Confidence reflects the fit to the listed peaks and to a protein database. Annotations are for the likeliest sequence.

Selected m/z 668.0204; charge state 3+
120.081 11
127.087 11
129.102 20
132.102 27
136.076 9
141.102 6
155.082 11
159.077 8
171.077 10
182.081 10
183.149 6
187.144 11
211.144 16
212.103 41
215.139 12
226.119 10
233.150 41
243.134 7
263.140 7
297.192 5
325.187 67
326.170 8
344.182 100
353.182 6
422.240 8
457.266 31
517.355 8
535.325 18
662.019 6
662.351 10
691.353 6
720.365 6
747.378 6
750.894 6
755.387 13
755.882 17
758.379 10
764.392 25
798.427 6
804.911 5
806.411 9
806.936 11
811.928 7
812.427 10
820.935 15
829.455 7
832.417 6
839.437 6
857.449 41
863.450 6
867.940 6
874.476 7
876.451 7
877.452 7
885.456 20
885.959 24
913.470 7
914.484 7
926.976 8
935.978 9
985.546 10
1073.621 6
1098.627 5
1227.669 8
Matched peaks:
- y1 +I, 132.102
- y2 +T, 233.150
- b2 +TG, 159.077
- b8, 758.379
- b9 +V, 857.449
- b10 +K, 985.546
- b11 +L, 1098.627
- b12 +E, 1227.669
- b15++ +NGE, 764.392
- b16++ +I, 820.935
- b17++ +E, 885.456
- b18++ +T, 935.978
- y2-H2O, 215.139
- y3-H2O, 344.182
- y4-H2O, 457.266
- y16-NH3++, 863.450
- b9-H2O, 839.437
- b14-NH3++, 691.353
- b15-H2O++, 755.387
- b15-NH3++, 755.882
- b16-H2O++, 811.928
- b16-NH3++, 812.427
- b17-H2O++, 876.451
- b18-H2O++, 926.976
- a9, 829.455
- prec-H2O+++, 662.019
- prec-NH3+++, 662.351
- internal LE, 243.134
- b17++ M+1, 885.959
Suggested sequence: TGTADGRVVKLENGEIETI (very high, 99%)
Formula: C84H144N24O32
Precursor mass error: +0.8 ppm
Intensity explained: 56%
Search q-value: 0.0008

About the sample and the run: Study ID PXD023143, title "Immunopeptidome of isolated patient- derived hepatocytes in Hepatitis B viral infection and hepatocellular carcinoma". Material from Homo sapiens was analysed. Protease treatment was omitted before the peptides were measured. Acquisition details: instrument Orbitrap Fusion Lumos, fragmentation HCD.